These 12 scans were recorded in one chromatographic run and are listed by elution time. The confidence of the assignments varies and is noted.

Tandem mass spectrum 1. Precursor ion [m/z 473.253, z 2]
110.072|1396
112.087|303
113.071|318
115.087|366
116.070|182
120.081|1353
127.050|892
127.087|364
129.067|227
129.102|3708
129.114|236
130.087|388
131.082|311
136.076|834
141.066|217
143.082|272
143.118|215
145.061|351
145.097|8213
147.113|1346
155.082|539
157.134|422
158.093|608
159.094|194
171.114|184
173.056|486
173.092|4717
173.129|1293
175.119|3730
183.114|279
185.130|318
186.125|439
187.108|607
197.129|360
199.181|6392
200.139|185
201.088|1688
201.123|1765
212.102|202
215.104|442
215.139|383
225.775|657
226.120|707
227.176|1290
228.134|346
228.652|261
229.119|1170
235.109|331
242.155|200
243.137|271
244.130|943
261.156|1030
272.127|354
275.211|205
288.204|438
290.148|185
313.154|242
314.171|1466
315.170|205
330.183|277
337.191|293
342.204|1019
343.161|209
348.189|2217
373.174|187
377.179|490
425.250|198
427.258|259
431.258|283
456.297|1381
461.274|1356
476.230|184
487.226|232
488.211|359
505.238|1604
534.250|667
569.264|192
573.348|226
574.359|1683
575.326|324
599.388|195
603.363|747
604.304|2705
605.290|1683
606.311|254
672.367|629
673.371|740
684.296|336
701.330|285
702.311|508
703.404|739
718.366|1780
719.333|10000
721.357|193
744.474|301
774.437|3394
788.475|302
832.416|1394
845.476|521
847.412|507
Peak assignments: [(175.119, "y1"), (290.148, "y2"), (377.179, "y3"), (505.238, "y4"), (604.304, "y5"), (719.333, "y6"), (832.416, "y7"), (227.176, "b2"), (342.204, "b3"), (158.093, "y1-NH3"), (487.226, "y4-H2O"), (488.211, "y4-NH3"), (702.311, "y6-NH3"), (199.181, "a2"), (343.161, "int. DVQ"), (112.087, "Imm-R-NH3"), (129.114, "Imm-R")]
Hits:
- LIDVQSDR	very high
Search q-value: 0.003

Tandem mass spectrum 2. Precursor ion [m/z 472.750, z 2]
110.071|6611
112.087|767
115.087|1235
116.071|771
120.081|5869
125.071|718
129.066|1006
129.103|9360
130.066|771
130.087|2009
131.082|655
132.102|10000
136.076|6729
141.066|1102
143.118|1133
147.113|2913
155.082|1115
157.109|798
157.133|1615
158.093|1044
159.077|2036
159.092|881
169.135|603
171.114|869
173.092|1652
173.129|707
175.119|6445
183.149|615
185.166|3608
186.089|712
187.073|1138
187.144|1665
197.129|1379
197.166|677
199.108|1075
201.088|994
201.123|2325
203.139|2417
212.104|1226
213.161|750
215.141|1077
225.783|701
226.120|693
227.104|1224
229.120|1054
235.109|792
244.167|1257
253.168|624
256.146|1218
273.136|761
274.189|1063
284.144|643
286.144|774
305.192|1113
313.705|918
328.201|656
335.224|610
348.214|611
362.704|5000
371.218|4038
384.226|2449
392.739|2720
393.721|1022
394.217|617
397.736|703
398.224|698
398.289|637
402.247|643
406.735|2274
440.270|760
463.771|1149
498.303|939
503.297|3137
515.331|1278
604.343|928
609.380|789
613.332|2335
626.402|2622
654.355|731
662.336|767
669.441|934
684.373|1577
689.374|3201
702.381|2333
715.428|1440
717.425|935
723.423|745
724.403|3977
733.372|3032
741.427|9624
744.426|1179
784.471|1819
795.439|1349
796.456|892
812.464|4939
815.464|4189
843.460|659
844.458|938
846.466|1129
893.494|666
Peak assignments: [(175.119, "y1"), (402.247, "y3"), (503.297, "y4"), (689.374, "y5"), (393.721, "y6^2+"), (843.460, "y7"), (159.077, "b2"), (157.109, "y1-H2O"), (158.093, "y1-NH3"), (141.066, "b2-H2O"), (131.082, "a2"), (112.087, "Imm-R-NH3"), (159.092, "Imm-W")]
Hits:
- TGPWTVQR	high
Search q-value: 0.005

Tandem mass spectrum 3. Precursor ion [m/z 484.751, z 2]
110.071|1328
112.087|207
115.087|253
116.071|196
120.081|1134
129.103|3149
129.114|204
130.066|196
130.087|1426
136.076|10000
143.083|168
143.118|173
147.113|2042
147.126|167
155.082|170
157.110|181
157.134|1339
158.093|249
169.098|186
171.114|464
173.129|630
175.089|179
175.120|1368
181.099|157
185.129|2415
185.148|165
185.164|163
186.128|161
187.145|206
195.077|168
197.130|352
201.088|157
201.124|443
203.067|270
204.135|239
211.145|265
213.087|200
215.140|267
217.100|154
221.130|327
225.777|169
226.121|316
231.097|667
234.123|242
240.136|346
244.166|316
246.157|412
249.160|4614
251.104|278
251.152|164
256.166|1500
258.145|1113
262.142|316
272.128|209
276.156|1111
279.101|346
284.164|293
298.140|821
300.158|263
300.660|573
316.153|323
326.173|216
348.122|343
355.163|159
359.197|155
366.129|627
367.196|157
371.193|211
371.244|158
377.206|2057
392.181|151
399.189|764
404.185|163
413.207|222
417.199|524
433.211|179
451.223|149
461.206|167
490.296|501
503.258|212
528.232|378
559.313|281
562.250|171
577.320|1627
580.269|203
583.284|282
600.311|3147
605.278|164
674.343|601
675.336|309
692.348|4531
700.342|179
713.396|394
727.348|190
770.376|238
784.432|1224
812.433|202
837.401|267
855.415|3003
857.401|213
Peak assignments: [(147.113, "y1"), (276.156, "y2"), (377.206, "y3"), (577.320, "y5"), (692.348, "y6"), (855.415, "y7"), (392.181, "b3"), (129.103, "y1-H2O"), (130.087, "y1-NH3"), (258.145, "y2-H2O"), (359.197, "y3-H2O"), (559.313, "y5-H2O"), (674.343, "y6-H2O"), (837.401, "y7-H2O"), (461.206, "b4-H2O"), (675.336, "b6-H2O"), (249.160, "a2"), (173.129, "int. SL-CO"), (187.145, "int. LT-CO"), (197.130, "int. LT-H2O"), (201.124, "int. SL"), (203.067, "int. DS"), (213.087, "int. TE-H2O"), (215.140, "int. LT"), (231.097, "int. TE"), (251.104, "int. YD-CO"), (279.101, "int. YD"), (298.140, "int. DSL-H2O"), (316.153, "int. DSL"), (348.122, "int. YDS-H2O"), (366.129, "int. YDS"), (417.199, "int. DSLT"), (136.076, "Imm-Y")]
Hits:
- LYDSLTEK	very high
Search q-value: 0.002

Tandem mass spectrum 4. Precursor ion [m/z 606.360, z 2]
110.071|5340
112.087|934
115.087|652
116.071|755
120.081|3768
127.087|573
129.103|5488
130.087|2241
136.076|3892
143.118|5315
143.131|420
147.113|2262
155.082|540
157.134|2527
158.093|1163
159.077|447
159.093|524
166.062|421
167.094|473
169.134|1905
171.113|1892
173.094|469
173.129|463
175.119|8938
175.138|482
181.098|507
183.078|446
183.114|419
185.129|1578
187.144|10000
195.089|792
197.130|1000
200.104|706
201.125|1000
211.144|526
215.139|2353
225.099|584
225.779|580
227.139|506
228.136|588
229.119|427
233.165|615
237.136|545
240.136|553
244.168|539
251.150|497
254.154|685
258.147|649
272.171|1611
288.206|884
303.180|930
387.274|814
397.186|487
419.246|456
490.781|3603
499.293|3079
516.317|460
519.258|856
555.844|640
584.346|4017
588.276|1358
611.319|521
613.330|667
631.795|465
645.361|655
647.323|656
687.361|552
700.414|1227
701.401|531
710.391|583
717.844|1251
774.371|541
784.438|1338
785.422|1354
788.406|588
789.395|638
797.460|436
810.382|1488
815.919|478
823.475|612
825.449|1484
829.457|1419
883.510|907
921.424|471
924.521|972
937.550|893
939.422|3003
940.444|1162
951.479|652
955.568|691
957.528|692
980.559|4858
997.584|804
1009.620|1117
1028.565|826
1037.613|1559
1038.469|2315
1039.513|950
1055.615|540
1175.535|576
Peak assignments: [(175.119, "y1"), (288.206, "y2"), (387.274, "y3"), (516.317, "y4"), (645.361, "y5"), (997.584, "y8"), (499.293, "y8^2+"), (555.844, "y9^2+"), (215.139, "b2"), (825.449, "b7"), (924.521, "b8"), (1037.613, "b9"), (158.093, "y1-NH3"), (784.438, "y6-NH3"), (883.510, "y7-NH3"), (980.559, "y8-NH3"), (490.781, "y8-NH3^2+"), (197.130, "b2-H2O"), (187.144, "a2"), (797.460, "a7"), (611.319, "int. PVREE"), (710.391, "int. PVREEV"), (112.087, "Imm-R-NH3")]
Hits:
- TLPVREEVLR	high
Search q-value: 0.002

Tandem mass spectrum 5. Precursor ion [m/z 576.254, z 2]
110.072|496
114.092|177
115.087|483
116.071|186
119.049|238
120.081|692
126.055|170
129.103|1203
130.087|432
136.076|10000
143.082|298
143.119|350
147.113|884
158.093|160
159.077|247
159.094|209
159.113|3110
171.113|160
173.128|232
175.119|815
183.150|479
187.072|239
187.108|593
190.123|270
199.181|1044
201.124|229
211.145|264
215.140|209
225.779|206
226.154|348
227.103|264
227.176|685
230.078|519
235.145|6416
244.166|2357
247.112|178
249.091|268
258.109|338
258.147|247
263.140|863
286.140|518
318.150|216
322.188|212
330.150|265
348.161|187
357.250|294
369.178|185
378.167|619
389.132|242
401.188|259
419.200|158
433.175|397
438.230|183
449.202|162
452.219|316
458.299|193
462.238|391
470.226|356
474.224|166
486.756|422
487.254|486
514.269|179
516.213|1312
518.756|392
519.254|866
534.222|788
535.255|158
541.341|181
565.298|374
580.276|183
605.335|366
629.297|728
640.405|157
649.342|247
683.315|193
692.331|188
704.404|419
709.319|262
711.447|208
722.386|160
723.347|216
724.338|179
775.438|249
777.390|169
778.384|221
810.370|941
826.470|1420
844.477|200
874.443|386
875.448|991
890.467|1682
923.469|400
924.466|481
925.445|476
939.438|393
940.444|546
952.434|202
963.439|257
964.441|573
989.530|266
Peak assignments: [(147.113, "y1"), (692.331, "y5"), (143.082, "b2"), (258.109, "b3"), (129.103, "y1-H2O"), (130.087, "y1-NH3"), (115.087, "a2"), (159.094, "Imm-W")]
Hits:
- AADAMEEWTK	very low
Apparently also in the isolation window: YVDAVM[Oxidation]TIPK/2 at m/z 576.80, with y2 244.166, b2 263.140, y3 357.250, b3 378.167, b4 449.202, y4 458.299, y5 605.335, y6 704.404, y7 775.438, y8 890.467, y9 989.530

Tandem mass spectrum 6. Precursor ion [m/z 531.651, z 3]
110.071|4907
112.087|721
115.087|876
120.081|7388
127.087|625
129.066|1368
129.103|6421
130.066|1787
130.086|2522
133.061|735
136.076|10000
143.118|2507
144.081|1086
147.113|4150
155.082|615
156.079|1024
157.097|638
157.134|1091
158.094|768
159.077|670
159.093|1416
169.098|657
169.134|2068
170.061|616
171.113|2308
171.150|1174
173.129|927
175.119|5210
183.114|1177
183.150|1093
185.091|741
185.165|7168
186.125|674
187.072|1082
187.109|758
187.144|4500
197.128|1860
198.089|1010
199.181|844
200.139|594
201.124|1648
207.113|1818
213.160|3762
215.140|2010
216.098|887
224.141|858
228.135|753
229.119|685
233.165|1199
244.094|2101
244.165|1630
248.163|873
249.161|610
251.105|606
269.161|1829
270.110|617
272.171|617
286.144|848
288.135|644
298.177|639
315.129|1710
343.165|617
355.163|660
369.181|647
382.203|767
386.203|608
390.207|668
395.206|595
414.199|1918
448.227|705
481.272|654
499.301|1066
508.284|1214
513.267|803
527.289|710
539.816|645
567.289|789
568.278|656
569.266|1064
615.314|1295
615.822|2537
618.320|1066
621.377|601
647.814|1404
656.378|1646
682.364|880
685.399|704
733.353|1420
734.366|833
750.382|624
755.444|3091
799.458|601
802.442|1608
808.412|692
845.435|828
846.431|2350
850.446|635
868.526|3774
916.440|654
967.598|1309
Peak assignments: [(147.113, "y1"), (248.163, "y2"), (656.378, "y6"), (755.444, "y7"), (868.526, "y8"), (967.598, "y9"), (213.160, "b2"), (129.103, "y1-H2O"), (130.086, "y1-NH3"), (539.816, "y10-NH3^2+"), (185.165, "a2"), (286.144, "int. VAD"), (315.129, "int. ADQ"), (343.165, "int. DQV"), (395.206, "int. VSHA"), (414.199, "int. VADQ"), (110.071, "Imm-H")]
Hits:
- IVVADQVIVSHAITK	high
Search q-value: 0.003

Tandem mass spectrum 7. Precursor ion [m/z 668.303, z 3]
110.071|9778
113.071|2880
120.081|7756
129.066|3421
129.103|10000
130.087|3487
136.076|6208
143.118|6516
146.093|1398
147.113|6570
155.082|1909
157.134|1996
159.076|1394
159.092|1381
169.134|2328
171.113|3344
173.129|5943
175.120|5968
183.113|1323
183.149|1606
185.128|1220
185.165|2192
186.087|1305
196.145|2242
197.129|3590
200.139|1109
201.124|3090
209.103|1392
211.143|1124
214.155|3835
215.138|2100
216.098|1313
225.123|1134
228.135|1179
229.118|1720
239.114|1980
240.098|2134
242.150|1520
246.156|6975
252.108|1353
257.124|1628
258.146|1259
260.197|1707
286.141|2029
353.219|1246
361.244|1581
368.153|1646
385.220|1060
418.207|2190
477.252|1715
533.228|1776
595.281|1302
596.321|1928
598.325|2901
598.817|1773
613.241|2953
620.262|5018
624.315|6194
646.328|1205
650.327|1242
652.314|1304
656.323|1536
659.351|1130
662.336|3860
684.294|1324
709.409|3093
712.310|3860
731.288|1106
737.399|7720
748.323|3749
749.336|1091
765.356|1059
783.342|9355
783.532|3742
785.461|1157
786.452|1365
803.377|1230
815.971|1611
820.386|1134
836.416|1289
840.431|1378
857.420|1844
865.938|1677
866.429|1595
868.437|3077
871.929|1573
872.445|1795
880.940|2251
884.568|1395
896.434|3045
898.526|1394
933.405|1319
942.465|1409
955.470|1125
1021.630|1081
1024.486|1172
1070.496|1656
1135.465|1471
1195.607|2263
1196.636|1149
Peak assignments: no ion series assigned
Hits: unknown

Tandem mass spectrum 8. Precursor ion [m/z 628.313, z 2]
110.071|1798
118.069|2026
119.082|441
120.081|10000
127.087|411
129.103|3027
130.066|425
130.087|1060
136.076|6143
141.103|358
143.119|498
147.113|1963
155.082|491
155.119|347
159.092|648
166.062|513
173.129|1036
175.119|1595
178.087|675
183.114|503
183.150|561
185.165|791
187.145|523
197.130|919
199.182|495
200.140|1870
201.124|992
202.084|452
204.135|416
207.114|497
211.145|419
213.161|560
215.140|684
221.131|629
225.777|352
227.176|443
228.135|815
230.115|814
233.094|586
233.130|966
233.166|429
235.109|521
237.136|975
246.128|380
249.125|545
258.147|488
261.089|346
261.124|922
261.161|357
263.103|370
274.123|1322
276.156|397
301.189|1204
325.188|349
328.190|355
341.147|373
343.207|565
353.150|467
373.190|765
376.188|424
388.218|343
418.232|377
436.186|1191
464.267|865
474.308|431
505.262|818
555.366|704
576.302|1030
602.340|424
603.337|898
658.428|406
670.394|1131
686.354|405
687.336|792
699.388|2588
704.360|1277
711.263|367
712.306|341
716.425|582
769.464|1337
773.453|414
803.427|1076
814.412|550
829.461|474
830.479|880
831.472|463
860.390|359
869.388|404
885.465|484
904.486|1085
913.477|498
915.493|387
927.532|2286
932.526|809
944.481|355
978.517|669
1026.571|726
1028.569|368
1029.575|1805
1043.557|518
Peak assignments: [(147.113, "y1"), (276.156, "y2"), (603.337, "y5"), (716.425, "y6"), (978.517, "y8"), (129.103, "y1-H2O"), (130.087, "y1-NH3"), (258.147, "y2-H2O"), (699.388, "y6-NH3"), (261.089, "b2-NH3"), (328.190, "int. IVD"), (376.188, "int. DFI"), (120.081, "Imm-F"), (136.076, "Imm-Y")]
Hits:
- YNDFIVDLEK	moderate

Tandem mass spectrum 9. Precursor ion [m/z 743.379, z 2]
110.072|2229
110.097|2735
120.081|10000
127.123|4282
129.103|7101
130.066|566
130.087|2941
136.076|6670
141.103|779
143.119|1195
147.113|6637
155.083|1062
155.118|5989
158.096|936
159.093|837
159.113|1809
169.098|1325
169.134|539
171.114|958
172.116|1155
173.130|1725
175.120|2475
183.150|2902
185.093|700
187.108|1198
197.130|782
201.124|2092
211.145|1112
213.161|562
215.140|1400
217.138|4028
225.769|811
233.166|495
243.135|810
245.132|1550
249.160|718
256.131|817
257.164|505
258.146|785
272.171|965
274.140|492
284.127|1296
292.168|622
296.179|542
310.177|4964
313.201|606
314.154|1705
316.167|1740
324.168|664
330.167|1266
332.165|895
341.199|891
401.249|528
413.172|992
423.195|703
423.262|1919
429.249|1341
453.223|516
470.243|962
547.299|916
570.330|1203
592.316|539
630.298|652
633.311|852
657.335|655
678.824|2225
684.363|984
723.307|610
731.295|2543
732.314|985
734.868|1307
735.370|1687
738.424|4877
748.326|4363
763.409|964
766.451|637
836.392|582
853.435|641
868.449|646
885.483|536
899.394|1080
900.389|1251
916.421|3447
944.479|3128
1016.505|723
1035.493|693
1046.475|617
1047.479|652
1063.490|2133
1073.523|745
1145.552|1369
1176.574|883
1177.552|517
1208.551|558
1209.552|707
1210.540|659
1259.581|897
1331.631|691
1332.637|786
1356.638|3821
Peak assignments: no ion series assigned
Hits: unidentified

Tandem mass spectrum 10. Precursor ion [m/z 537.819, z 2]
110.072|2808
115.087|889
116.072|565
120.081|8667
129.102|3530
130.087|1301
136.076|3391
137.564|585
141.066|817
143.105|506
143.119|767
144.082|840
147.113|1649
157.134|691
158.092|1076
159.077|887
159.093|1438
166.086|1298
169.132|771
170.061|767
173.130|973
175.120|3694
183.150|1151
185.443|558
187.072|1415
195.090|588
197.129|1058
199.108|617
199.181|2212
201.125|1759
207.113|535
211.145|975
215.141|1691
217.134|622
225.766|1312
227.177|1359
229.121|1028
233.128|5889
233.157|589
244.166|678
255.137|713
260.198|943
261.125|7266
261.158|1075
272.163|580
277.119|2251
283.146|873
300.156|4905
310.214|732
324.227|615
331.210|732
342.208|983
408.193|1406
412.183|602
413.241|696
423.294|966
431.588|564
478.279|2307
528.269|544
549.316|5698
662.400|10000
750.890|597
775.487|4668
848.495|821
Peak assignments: [(175.120, "y1"), (331.210, "y3"), (478.279, "y4"), (549.316, "y5"), (662.400, "y6"), (775.487, "y7"), (187.072, "b2"), (300.156, "b3"), (413.241, "b4"), (158.092, "y1-NH3"), (159.077, "a2"), (272.163, "a3"), (199.181, "int. LL-CO"), (201.125, "int. DL-CO"), (227.177, "int. LL"), (229.121, "int. DL"), (120.081, "Imm-F")]
Hits:
- ADLLLAFGVR	very high
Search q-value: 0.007

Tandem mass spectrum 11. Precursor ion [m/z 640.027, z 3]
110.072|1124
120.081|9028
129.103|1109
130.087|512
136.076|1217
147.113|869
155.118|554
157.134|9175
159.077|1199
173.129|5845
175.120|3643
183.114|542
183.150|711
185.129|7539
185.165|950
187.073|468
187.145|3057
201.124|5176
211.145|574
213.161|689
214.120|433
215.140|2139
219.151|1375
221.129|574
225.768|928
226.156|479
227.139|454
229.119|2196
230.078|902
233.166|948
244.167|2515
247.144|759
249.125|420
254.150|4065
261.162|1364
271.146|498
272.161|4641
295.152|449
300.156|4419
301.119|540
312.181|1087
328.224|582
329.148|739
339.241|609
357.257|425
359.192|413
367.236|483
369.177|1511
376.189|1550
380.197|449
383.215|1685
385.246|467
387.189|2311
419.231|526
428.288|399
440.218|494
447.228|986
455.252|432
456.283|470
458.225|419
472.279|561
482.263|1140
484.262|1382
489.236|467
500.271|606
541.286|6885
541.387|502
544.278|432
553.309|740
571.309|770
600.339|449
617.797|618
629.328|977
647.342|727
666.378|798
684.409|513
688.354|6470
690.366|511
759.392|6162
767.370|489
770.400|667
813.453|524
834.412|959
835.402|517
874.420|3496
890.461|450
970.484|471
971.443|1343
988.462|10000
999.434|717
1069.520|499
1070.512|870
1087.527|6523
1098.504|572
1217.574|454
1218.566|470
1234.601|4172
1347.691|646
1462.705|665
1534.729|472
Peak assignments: no ion series assigned
Hits: not identified
Several fragments fit a peptide of similar m/z: LASLADLFVNDAFGTAHR/3 at m/z 640.00, with y1 175.120, b2 185.129, b3 272.161, y3 383.215, b4 385.246, b5 456.283, y4 484.262, y5 541.286, b6 571.309, y6 688.354, y7 759.392, y8 874.420, y9 988.462, y10 1087.527, y11 1234.601, y13 1462.705

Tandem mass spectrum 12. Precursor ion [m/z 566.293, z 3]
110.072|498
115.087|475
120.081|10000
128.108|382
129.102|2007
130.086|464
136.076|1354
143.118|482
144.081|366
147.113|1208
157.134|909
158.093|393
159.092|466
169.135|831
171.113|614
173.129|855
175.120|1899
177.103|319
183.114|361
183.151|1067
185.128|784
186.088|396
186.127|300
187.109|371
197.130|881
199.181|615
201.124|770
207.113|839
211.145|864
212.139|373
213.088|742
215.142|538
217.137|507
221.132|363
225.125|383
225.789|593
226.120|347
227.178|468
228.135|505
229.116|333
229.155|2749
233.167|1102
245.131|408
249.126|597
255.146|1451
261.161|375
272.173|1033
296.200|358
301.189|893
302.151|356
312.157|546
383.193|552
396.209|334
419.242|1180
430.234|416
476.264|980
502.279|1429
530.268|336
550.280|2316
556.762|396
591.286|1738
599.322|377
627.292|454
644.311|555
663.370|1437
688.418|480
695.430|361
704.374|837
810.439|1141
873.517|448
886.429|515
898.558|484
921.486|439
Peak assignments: no ion series assigned
Hits: not identified

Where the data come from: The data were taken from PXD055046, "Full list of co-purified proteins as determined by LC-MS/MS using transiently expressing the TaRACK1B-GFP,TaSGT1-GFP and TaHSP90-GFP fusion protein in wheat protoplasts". Taxonomy: Triticum aestivum. GFP-tagged wheat proteins TaRACK1B, TaSGT1 and TaHSP90 were transiently expressed in wheat protoplasts and immunoprecipitated to identify their co-purifying interacting proteins by LC-MS/MS. Each run holds the pull-down of one bait protein. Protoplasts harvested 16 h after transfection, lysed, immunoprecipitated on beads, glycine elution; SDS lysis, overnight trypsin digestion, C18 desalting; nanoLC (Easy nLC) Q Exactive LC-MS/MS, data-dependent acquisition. The sample: material: protoplasts; genotype: transient expression of TaSGT1-GFP; treatment: bait TaSGT1-GFP; time: 16 h after transfection; extract: immunoprecipitation eluate. Cleavage enzyme: trypsin. Fragmentation technique: HCD.